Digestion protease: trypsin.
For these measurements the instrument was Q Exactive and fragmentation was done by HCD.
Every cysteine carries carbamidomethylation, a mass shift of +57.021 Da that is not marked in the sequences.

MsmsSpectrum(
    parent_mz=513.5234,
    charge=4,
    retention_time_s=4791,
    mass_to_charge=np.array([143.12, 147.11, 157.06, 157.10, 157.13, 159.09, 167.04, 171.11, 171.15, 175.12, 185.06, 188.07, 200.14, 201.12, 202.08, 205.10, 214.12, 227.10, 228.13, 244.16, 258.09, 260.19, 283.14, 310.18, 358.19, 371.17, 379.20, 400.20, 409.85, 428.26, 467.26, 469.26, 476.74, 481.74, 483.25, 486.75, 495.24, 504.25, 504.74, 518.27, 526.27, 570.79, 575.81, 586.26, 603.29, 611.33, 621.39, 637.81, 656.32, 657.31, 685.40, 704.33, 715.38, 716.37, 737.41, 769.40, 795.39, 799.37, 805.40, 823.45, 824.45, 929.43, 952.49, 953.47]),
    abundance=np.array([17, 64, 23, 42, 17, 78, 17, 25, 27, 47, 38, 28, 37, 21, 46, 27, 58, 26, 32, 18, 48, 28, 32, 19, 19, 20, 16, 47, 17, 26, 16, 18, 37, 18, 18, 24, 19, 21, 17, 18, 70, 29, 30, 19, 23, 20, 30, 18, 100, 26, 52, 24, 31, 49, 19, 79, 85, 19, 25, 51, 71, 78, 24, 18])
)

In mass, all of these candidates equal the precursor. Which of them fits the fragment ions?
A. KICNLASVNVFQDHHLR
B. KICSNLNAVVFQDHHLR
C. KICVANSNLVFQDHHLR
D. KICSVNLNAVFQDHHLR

KICSNLNAVVFQDHHLR, option B.

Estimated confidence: 99%
Interpreted peaks: 175.12 y1, 476.74 y7++, 526.27 y8++, 575.81 y9++, 586.26 b5-NH3, 603.29 b5, 611.33 y10++, 716.37 b6, 805.40 y6, 953.47 y16-NH3++